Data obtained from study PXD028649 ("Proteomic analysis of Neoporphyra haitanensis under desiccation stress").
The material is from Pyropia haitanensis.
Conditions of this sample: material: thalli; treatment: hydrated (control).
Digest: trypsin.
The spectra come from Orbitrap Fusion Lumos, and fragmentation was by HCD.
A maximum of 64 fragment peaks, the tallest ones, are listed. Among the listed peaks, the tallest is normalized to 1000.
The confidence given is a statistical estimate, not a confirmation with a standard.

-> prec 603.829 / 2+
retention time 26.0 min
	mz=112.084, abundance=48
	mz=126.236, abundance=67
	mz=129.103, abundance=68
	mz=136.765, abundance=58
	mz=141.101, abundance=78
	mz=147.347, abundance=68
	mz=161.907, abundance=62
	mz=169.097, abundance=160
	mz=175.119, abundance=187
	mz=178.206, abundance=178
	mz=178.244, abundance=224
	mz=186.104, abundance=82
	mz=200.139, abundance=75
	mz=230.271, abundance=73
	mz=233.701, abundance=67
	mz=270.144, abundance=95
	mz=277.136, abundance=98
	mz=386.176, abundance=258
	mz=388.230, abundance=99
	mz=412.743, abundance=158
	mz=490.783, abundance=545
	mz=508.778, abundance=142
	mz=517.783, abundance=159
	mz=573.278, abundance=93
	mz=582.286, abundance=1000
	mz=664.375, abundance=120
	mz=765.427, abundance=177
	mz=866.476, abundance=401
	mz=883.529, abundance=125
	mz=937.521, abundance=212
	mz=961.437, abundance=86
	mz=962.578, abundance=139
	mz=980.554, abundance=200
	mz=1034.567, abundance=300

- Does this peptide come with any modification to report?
  No, nothing to report.

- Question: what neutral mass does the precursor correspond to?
  1205.643 Da. Working: subtract the proton mass 1.00728 from the m/z, then multiply by 2.

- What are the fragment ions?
  175.119 (y1 +R), 388.230 (y4 +AAA), 664.375 (y6 +YL), 765.427 (y7 +T), 866.476 (y8 +T), 937.521 (y9 +A), 1034.567 (y10 +P), 517.783 (y10^2), 270.144 (b3 +ATP), 508.778 (y10-18^2)

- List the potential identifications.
  ATPATTYLAAAR
Reliability: almost certain, 99%

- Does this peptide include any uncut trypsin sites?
  None.

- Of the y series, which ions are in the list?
  y1, y4, y6, y7, y8, y9 and y10.